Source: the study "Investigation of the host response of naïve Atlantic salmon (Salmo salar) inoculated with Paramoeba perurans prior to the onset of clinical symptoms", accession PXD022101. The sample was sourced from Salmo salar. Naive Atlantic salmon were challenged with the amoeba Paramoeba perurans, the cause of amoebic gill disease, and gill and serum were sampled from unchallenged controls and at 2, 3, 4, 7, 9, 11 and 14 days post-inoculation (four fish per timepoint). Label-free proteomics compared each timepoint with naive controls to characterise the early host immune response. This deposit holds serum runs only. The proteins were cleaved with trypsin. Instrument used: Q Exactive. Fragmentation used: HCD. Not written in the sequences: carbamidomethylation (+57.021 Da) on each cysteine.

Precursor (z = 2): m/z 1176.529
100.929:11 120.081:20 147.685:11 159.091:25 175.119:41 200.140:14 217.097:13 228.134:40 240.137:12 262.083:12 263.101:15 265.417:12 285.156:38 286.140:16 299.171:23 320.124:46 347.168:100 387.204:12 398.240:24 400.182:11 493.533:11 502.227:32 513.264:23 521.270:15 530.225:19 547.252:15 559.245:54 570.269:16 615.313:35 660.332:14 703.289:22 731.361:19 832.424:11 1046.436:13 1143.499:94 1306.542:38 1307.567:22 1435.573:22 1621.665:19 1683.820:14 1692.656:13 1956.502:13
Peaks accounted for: y1 = 175.119; y3 = 347.168; y5 = 559.245; y7 = 703.289; y10 = 1046.436; y11 = 1143.499; y12 = 1306.542; y14 = 1621.665; b2 = 263.101; b3 = 320.124; b5 = 547.252; b6 = 660.332; b7 = 731.361; b5-NH3 = 530.225; int LN-CO = 200.140; int LN = 228.134; int GLN = 285.156; int DGL = 286.140; int NLA = 299.171; int GLNL = 398.240; int DGLN = 400.182; imm(F) = 120.081; imm(W) = 159.091
Suggested sequence: FDGLNLAWEYPTQNGSPDGDR - 0.99
Modifications: none | Elemental formula: C103H146N28O36 | Share of listed intensity explained: 70% | Organism: Salmo salar | Observed mass: 2351.043 Da | Order not shown by the fragments: F1-D2, L4-N5, W8-E9, T12-N14, G15-S16, P17-D18, G19-D20